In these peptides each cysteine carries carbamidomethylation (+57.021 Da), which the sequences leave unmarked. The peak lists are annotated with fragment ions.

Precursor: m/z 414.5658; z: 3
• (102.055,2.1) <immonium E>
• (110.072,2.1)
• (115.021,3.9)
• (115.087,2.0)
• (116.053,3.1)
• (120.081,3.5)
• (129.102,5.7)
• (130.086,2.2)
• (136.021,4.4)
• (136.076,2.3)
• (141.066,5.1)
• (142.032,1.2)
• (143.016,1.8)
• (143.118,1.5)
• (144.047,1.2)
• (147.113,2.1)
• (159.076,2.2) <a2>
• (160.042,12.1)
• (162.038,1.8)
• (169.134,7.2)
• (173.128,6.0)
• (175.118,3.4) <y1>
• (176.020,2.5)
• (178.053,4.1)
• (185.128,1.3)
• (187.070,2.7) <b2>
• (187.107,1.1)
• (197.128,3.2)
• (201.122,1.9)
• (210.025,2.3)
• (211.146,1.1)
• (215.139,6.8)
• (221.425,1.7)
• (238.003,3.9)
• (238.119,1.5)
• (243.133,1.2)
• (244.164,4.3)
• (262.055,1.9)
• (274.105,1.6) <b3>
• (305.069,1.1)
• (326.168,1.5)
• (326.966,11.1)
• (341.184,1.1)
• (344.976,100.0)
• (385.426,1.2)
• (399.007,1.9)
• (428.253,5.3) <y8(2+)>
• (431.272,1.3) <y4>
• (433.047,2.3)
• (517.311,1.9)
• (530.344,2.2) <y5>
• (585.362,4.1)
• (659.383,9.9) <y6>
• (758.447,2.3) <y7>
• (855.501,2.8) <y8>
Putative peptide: ADSIPVEVAGKR [high]
Mods: none
Formula: C53H92N16O18
Cleavages seen: 8 of 11
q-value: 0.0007
Stretches of unproven order: A1-D2, A9-K11

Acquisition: The protein sample was treated with trypsin for digestion. The mass spectrometer was Orbitrap Fusion. Note that fragments of known charge are reported as if singly charged.